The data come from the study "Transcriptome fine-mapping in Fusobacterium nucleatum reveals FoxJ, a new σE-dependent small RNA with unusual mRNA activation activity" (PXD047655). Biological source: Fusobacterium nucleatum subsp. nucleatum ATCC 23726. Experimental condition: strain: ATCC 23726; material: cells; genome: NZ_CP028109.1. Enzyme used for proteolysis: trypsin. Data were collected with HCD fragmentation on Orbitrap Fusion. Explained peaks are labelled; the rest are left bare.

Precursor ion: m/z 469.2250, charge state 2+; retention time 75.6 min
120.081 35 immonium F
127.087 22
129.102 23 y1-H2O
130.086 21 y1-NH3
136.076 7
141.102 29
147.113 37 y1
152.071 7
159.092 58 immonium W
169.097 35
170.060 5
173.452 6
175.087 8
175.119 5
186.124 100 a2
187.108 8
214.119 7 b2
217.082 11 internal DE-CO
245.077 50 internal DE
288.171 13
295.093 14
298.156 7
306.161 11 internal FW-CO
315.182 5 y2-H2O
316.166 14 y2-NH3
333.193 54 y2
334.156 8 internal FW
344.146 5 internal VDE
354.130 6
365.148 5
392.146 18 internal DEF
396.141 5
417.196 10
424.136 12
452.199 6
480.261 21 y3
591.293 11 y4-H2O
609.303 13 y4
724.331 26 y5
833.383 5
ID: NVDEFWK
Confidence in the match: 99%
Modifications: none; Molecular formula: C44H60N10O13; Theoretical neutral mass: 936.4341 Da; Bonds covered: 5 of 6; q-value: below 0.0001; Source protein: MORN repeat protein (HMPREF0397_0885, D5RCF0); Taxon: Fusobacterium nucleatum; Observed mass: 936.435 Da; Order taken from the database: N1-V2